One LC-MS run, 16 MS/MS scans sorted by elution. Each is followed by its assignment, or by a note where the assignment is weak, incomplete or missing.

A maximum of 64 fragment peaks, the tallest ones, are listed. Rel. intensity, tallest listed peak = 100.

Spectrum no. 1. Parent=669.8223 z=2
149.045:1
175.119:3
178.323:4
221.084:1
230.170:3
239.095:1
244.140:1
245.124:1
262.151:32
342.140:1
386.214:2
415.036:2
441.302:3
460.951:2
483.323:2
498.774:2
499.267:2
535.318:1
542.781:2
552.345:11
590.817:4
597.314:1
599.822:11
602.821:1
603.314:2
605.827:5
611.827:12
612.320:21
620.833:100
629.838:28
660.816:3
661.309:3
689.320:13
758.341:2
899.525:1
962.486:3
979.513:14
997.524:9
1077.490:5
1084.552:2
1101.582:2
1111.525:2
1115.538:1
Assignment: (tmt)-PRS(ph)PSQDSR, 0.99
Monoisotopic mass: 1337.6292 Da; Bond coverage: 4 of 8; Stretches of unproven order: P1-R2, P4-D7
Peaks accounted for:
y1	175.119
cleaved tag	230.170
y2-H2O	244.140
y2-NH3	245.124
y2	262.151
b2	483.323
b3-H3PO4	552.345
p-H3PO4(2+)	620.833
p-H2O(2+)	660.816
p-NH3(2+)	661.309
y6	689.320
y7-H3PO4	758.341
b7-H3PO4	979.513
b7	1077.490

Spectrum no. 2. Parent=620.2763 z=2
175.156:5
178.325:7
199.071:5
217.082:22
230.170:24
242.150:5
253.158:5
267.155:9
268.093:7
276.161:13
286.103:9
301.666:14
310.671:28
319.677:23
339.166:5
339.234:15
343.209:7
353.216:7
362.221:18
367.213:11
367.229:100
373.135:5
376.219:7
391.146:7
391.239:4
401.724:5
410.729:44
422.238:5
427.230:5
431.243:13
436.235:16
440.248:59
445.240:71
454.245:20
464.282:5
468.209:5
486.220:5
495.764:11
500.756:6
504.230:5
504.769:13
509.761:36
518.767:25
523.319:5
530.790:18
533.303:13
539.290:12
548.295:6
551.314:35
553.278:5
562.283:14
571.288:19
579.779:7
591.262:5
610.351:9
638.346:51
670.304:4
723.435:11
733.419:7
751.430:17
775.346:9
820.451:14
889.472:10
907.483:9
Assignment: (tmt)-HPSSIS(ph)SES, 0.90; alternatively (tmt)-HPSSISS(ph)ES, 0.05
These differ only in where the modification sits.
Monoisotopic mass: 1238.5383 Da; Bond coverage: 5 of 8; Cleavage: one end was not made by the enzyme; Stretches of unproven order: S6-S9
Peaks accounted for, assuming the first:
y2-H2O	217.082
cleaved tag	230.170
b4-H2O(2+)	310.671
b4(2+)	319.677
a1	339.234
b5-H2O(2+)	367.213
b1	367.229
b5(2+)	376.219
y4-H3PO4	391.146
b6-H3PO4(2+)	410.729
b7-H3PO4(2+)	454.245
b2	464.282
y5-H3PO4	504.230
b8-H3PO4(2+)	518.767
a3	523.319
b3-H2O	533.303
b3	551.314
p-H3PO4(2+)	571.288
y6-H3PO4	591.262
a4	610.351
b4	638.346
a5	723.435
b5-H2O	733.419
b5	751.430
y8-H3PO4	775.346
b6-H3PO4	820.451
b7-H3PO4	907.483

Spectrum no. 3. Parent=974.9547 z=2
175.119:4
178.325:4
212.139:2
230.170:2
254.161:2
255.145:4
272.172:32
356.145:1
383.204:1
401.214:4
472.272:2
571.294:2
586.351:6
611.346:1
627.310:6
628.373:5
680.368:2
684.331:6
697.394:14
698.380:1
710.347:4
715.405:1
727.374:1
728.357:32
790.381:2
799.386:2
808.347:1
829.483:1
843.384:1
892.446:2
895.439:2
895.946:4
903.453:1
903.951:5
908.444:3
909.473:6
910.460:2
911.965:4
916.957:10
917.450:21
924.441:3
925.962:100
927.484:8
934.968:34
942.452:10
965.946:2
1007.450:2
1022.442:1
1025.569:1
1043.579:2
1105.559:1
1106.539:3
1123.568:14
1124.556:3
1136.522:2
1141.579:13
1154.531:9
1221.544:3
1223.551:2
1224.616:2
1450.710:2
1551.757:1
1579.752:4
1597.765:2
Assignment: (tmt)-GGQRSPDVDT(ph)PEQ(deam)PR, 0.90
Monoisotopic mass: 1947.8890 Da; Bond coverage: 9 of 14; Stretches of unproven order: G1-Q3, P6-D7, V8-D9, P11-E12
Peaks accounted for:
y1	175.119
cleaved tag	230.170
y2-H2O	254.161
y2-NH3	255.145
y2	272.172
int(PEQ(deam))	356.145
y3-H2O	383.204
y3	401.214
b3	472.272
b9(2+)	571.294
b4-NH3	611.346
y5	627.310
b4	628.373
b5-H2O	697.394
b5-NH3	698.380
y6-H3PO4	710.347
b5	715.405
b13-H3PO4(2+)	790.381
b7-H2O	909.473
b7-NH3	910.460
y8-H3PO4	924.441
p-H3PO4(2+)	925.962
b7	927.484
p-H2O(2+)	965.946
b9-H2O	1123.568
b9-NH3	1124.556
y10-H3PO4	1136.522
b9	1141.579
y11-H3PO4	1223.551
b10-H3PO4	1224.616
b12-H3PO4	1450.710
b13-H3PO4	1579.752

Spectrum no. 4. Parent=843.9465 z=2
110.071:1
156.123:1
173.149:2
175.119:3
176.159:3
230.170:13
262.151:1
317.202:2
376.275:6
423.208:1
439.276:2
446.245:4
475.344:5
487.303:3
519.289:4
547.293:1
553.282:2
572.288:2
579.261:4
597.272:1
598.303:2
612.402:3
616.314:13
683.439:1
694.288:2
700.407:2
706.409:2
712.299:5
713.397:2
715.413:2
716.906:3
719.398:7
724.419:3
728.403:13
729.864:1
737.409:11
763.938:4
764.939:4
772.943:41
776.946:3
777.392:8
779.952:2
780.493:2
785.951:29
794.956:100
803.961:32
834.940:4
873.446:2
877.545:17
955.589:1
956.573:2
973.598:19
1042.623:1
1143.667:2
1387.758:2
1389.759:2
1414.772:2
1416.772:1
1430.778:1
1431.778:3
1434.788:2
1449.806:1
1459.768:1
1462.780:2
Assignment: (tmt)-SQ(deam)T(ph)SPK(tmt)GSLSR, 0.75
Peaks accounted for:
y1	175.119
cleaved tag	230.170
y2	262.151
b1	317.202
b2	446.245
y7(2+)	487.303
y5	519.289
b4-H3PO4	616.314
p-H3PO4(2+)	794.956
p-H2O(2+)	834.940
y7-H2O	955.589
y7-NH3	956.573
y7	973.598
y8-H2O	1042.623
y9-H3PO4	1143.667

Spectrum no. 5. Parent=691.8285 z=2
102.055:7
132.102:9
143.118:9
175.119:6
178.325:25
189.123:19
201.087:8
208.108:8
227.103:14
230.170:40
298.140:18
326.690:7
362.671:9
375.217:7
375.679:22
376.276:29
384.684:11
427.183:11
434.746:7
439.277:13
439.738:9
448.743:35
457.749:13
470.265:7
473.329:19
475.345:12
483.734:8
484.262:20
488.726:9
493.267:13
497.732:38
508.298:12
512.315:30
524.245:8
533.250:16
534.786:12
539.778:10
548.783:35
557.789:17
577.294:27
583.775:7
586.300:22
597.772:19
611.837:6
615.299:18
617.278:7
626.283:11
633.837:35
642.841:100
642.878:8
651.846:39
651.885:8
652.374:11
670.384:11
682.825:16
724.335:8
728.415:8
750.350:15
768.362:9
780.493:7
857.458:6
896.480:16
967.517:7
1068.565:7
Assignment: (tmt)-RGS(ph)GTPEAEGL, 0.55; alternatively (tmt)-RGSGT(ph)PEAEGL, 0.40
These differ only in where the modification sits.
Peaks accounted for, assuming the first:
Imm-E	102.055
y1	132.102
y2	189.123
int(EA)	201.087
int(PE)	227.103
cleaved tag	230.170
int(PEA)	298.140
b5-H2O(2+)	375.679
b5(2+)	384.684
int(PEAE)	427.183
b7-H3PO4(2+)	448.743
b8-H3PO4(2+)	484.262
b7-H2O(2+)	488.726
b7(2+)	497.732
b3-H3PO4	512.315
b8-H2O(2+)	524.245
b8(2+)	533.250
b9-H3PO4(2+)	548.783
b10-H3PO4(2+)	577.294
b9(2+)	597.772
y6	615.299
b10-H2O(2+)	617.278
b10(2+)	626.283
p-H3PO4(2+)	642.841
b5-H3PO4	670.384
p-H2O(2+)	682.825
b5-H2O	750.350
b5	768.362
b7-H3PO4	896.480
b8-H3PO4	967.517

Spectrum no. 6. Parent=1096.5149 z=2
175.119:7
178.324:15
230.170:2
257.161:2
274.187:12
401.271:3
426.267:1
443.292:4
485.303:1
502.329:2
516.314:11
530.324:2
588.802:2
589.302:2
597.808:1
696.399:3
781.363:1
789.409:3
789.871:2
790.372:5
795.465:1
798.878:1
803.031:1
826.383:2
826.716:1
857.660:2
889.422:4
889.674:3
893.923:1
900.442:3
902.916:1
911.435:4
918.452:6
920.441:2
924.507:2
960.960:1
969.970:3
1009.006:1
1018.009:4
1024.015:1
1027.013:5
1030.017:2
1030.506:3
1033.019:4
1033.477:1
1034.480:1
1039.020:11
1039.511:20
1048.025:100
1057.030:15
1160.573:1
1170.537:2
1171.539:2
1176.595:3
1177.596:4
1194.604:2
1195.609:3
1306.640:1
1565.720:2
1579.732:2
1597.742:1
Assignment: (tmt)-GRSPS(ph)VEHDEASDLEVR, 0.75; alternatively (tmt)-GRS(ph)PSVEHDEASDLEVR, 0.20
These differ only in where the modification sits.
Peaks accounted for, assuming the first:
y1	175.119
cleaved tag	230.170
y2-NH3	257.161
y2	274.187
b2-NH3	426.267
b2	443.292
a3	502.329
y4	516.314
b3	530.324
b9-H3PO4(2+)	588.802
b9-H3PO4(2+) isotope	589.302
b5-H3PO4	696.399
y7	789.409
b13-H3PO4(2+)	789.871
b6-H3PO4	795.465
y15-H3PO4(2+)	826.383
y8-H2O	900.442
y8	918.452
b7-H3PO4	924.507
y9	1033.477
y10	1170.537
y10 isotope	1171.539
b9-H3PO4	1176.595
b9-H3PO4 isotope	1177.596

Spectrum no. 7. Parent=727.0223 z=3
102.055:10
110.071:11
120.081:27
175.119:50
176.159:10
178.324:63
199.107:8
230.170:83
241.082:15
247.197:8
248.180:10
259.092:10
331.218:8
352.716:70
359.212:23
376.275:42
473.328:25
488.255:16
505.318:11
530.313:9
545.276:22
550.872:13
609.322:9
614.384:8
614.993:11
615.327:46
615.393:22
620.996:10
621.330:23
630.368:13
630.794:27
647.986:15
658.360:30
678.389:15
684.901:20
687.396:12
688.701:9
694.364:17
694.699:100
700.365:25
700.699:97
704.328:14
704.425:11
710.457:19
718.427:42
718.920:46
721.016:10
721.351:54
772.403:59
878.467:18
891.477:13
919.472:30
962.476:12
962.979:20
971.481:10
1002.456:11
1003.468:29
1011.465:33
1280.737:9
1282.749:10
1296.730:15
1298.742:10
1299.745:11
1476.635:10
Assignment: (tmt)-EEGLNFPTY(ph)DGK(tmt)DR, 0.90; alternatively (tmt)-EEGLNFPT(ph)YDGK(tmt)DR, 0.10
These differ only in where the modification sits.
Monoisotopic mass: 2178.0400 Da; Bond coverage: 8 of 13; Cleavage: one end was not made by the enzyme; Stretches of unproven order: P7-D10, G11-D13
Peaks accounted for, assuming the first:
Imm-E	102.055
Imm-F	120.081
y1	175.119
cleaved tag	230.170
a1	331.218
y4(2+)	352.716
b1	359.212
b2	488.255
int(DGK(tmt))	530.313
b3	545.276
a4	630.368
y8(2+)	630.794
b4	658.360
y4-NH3	687.396
p-H3PO4(3+)	694.364
y9(2+)	704.328
y4	704.425
p-H2O(3+)	721.016
p-NH3(3+)	721.351
b5	772.403
a6	891.477
b6	919.472

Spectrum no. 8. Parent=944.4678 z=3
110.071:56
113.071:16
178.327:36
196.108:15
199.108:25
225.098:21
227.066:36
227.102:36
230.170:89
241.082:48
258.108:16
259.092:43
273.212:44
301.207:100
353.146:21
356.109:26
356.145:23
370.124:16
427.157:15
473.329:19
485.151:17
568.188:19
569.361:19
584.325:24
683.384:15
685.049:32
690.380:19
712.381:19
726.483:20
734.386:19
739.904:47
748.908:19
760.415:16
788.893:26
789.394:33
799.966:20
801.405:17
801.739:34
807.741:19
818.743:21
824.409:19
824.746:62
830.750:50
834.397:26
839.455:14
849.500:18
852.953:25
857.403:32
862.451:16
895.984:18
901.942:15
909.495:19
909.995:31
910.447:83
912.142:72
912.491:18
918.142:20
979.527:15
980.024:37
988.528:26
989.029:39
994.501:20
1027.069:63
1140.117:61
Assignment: (tmt)-APGEQES(ph)PK(tmt)NPEIASHSSDSLL, 0.90
Monoisotopic mass: 2830.3792 Da; Bond coverage: 6 of 21; Cleavage: one end was not made by the enzyme; Stretches of unproven order: P2-E4, E6-S7, P8-N10, P11-E12, I13-L22
Peaks accounted for:
Imm-H	110.071
cleaved tag	230.170
a1	273.212
b1	301.207
int(HSSD)	427.157
int(PK(tmt)N)	569.361
b4	584.325
b5	712.381
b10-H3PO4(2+)	739.904
b10(2+)	788.893
b10(2+) isotope	789.394
b12-H3PO4(2+)	852.953
b12(2+)	901.942
b13-H3PO4(2+)	909.495
b13-H3PO4(2+) isotope	909.995
b7-H3PO4	910.447
y15(2+)	912.491
b15-H3PO4(2+)	988.528
b15-H3PO4(2+) isotope	989.029

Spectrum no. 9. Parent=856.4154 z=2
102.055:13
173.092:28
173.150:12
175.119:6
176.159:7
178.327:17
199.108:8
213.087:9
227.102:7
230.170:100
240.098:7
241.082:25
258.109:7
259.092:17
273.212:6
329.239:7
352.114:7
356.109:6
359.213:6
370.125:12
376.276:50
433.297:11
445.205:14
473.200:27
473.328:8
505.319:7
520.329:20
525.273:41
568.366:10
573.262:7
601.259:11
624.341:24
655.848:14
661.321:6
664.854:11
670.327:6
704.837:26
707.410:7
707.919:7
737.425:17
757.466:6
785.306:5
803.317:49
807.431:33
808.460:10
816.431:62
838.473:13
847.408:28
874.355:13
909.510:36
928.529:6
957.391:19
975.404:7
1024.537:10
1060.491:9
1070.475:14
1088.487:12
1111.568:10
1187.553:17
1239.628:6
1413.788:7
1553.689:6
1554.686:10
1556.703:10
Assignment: (tmt)-Y(ph)QSN(deam)ATLVC(mmts)K(tmt), 0.90
Monoisotopic mass: 1710.8128 Da; Bond coverage: 9 of 9; Stretches of unproven order: none
Peaks accounted for:
int(AT)	173.092
cleaved tag	230.170
y1	376.276
a1	445.205
b1	473.200
y2	525.273
a2	573.262
b2	601.259
y3	624.341
y4	737.425
b4-H2O	785.306
b4	803.317
p-H3PO4(2+)	807.431
y5	838.473
p-H2O(2+)	847.408
b5	874.355
y6	909.510
b6-H2O	957.391
b6	975.404
y7	1024.537
a7	1060.491
b7-H2O	1070.475
b7	1088.487
y8	1111.568
b8	1187.553
y9	1239.628

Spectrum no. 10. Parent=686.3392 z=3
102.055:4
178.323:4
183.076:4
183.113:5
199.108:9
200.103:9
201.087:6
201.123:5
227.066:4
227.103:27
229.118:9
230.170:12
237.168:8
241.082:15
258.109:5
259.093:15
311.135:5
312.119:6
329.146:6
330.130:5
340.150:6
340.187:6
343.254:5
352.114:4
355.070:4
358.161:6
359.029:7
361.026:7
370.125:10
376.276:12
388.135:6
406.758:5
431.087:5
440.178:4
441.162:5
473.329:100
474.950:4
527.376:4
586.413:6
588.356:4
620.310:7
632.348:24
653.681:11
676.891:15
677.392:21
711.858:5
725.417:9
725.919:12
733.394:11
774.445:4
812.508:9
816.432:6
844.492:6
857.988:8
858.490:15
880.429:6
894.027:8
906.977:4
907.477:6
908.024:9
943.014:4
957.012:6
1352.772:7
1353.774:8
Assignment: (tmt)-LC(mmts)AGIM(ox)IT(ph)ASHN(deam)PK(tmt), 0.45
Peaks accounted for:
cleaved tag	230.170
y2(2+)	237.168
b1	343.254
y1	376.276
y2	473.329
y3	588.356
b4	620.310
p-H3PO4(3+)	653.681
y4	725.417
b5	733.394
b6-CH4SO	816.432
b6	880.429

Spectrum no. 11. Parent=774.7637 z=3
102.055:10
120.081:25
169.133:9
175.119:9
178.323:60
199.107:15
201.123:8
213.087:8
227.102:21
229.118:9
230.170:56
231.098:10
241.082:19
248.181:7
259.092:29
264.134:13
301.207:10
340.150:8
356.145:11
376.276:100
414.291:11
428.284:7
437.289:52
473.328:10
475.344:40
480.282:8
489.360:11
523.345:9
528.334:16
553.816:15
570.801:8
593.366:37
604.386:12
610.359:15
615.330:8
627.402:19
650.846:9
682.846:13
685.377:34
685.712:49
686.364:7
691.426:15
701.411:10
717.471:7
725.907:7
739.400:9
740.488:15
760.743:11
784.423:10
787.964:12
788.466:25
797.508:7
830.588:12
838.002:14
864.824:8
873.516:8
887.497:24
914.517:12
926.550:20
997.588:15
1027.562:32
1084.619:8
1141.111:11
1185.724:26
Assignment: (tmt)-AINVLGEASVDC(mmts)RLEVK(tmt) selected as M+2, 0.99
Monoisotopic mass: 2319.2696 Da; Bond coverage: 14 of 16; Stretches of unproven order: V10-C12
Peaks accounted for:
Imm-E	102.055
cleaved tag	230.170
b1	301.207
y1	376.276
b2	414.291
y5-H2O(2+)	428.284
y5(2+)	437.289
y2	475.344
b3	528.334
y3	604.386
b4	627.402
y4	717.471
b5	740.488
b6	797.508
b7	926.550
b8	997.588
b9	1084.619

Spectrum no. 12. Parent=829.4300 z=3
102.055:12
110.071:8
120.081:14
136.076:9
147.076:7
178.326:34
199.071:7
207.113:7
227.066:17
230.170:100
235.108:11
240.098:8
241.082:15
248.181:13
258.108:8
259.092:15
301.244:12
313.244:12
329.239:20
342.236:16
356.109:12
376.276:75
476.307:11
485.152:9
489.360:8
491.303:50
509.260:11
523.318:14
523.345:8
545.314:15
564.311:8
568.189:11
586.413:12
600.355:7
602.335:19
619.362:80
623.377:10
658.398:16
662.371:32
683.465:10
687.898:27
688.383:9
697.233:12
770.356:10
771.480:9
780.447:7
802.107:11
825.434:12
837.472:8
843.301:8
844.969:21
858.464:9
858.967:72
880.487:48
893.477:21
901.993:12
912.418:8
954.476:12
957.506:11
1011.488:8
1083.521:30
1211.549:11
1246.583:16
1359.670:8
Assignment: (tmt)-VFADYEEYIK(tmt)C(mmts)QDK(tmt) selected as M+2, 0.98
Monoisotopic mass: 2483.2685 Da; Bond coverage: 12 of 13; Stretches of unproven order: A3-D4
Peaks accounted for:
Imm-E	102.055
Imm-F	120.081
Imm-Y	136.076
cleaved tag	230.170
int(EE-H2O)	241.082
int(EE)	259.092
a1	301.244
b1	329.239
y1	376.276
b2	476.307
y2	491.303
y3-NH3	602.335
y3	619.362
b4	662.371
b5	825.434
b10(2+)	858.967
b6	954.476
b7	1083.521
b8	1246.583
b9	1359.670

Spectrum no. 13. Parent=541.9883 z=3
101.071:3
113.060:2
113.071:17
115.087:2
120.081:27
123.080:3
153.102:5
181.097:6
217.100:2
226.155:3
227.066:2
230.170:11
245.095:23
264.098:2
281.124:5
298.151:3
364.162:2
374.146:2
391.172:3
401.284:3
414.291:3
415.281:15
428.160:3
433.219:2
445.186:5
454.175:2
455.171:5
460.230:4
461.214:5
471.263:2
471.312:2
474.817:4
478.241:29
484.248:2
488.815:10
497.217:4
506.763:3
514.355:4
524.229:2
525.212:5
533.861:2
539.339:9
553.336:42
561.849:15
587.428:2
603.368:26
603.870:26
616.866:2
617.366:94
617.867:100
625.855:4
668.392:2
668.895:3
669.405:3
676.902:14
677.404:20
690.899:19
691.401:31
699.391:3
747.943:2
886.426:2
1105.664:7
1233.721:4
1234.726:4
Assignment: unknown

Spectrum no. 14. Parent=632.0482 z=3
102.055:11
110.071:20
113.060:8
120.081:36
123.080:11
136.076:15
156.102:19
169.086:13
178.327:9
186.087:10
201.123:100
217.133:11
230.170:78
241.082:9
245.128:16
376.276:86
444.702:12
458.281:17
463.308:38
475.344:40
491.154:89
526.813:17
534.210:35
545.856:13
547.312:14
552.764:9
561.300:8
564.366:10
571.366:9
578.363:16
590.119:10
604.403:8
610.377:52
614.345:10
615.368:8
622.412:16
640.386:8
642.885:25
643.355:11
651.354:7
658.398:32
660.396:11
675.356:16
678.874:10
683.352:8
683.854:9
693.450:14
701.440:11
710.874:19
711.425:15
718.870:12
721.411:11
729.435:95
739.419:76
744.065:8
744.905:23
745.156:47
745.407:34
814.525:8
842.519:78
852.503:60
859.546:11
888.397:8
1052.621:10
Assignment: (tmt)-IDLSAIK(lac)IEFSK(tmt), 0.75
Peaks accounted for:
Imm-E	102.055
Imm-F	120.081
int(LS)	201.123
cleaved tag	230.170
y1	376.276
b2	458.281
y2	463.308
y6(2+)	526.813
b3	571.366
b8(2+)	578.363
y3	610.377
b4-H2O	640.386
b9(2+)	642.885
b4	658.398
a5	701.440
b5-H2O	711.425
y4-H2O	721.411
b5	729.435
y4	739.419
a6	814.525
b6	842.519
y5	852.503
y6	1052.621

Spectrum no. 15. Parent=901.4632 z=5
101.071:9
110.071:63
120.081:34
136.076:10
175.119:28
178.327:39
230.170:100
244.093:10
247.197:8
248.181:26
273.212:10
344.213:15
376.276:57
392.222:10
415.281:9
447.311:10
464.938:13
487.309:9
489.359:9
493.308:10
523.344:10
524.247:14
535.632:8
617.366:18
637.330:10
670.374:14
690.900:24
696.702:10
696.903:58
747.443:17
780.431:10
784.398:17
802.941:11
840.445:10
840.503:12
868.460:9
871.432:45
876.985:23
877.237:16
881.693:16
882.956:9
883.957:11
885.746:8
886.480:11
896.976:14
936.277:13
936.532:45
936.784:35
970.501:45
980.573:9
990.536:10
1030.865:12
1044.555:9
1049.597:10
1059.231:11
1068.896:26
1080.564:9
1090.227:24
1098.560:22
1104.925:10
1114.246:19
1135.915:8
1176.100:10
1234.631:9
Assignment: (tmt)-NPQTHLK(tmt)DPDMVW(ox)DFWSLRPESLHQVSFLFSDR selected as M+1, 0.55; alternatively (tmt)-NPQTHLK(tmt)DPDM(ox)VWDFWSLRPESLHQVSFLFSDR selected as M+1, 0.25; alternatively (tmt)-NPQTHLK(tmt)DPDMVWDFW(ox)SLRPESLHQVSFLFSDR selected as M+1, 0.10
These differ only in where the modification sits.
Peaks accounted for, assuming the first:
Imm-Q	101.071
Imm-H	110.071
Imm-F	120.081
y1	175.119
cleaved tag	230.170
b1	344.213
b8(3+)	464.938
y4	524.247
b10(3+)	535.632
y5	637.330
b4	670.374
b8(2+)	696.903
y6	784.398
b10(2+)	802.941
b11(2+)	868.460
y7	871.432
y8	970.501
y9	1098.560
y19(2+)	1176.100

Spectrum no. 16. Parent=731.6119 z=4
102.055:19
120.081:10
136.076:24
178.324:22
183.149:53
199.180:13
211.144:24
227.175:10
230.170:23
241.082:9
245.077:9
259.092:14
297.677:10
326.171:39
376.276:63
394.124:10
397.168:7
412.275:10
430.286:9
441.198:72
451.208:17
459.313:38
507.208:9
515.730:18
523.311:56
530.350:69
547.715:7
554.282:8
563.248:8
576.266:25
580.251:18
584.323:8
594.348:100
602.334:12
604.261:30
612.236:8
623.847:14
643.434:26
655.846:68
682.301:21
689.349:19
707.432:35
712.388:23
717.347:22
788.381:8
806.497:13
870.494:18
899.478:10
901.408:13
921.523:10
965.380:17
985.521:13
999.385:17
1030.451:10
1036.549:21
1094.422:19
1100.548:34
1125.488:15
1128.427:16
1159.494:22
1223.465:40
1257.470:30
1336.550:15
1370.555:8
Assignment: (tmt)-SLGDMS(ph)DEELLLPIDDYLAM(ox)K(tmt) selected as M+1, 0.55; alternatively (tmt)-S(ph)LGDMSDEELLLPIDDYLAM(ox)K(tmt) selected as M+1, 0.45
These differ only in where the modification sits.
Peaks accounted for, assuming the first:
Imm-E	102.055
Imm-Y	136.076
cleaved tag	230.170
y3(2+)	297.677
int(PID)	326.171
y1	376.276
int(DDY)	394.124
b2-H2O	412.275
b2	430.286
int(PIDD)	441.198
a3	459.313
int(IDDY)	507.208
y2	523.311
y3-CH4SO	530.350
b4-H2O	584.323
y3	594.348
b4	602.334
int(PIDDY)	604.261
y9-CH4SO(2+)	623.847
y4-CH4SO	643.434
y9(2+)	655.846
y4	707.432
y10(2+)	712.388
int(PIDDYL)	717.347
y5-CH4SO	806.497
y5	870.494
y6-CH4SO	921.523
y6	985.521
y7-CH4SO	1036.549
y7	1100.548

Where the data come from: The sample originates from Mus musculus. Experimental condition: strain: C57BL/6J; material: quadriceps muscle; extract: TiO2 phosphopeptide enrichment (acetyl-lysine flow-through); sex: male; mixed groups: young, aged, aged + Corylin, pooled reference. The enzyme used for digestion was trypsin. Instrument | Orbitrap Fusion Lumos.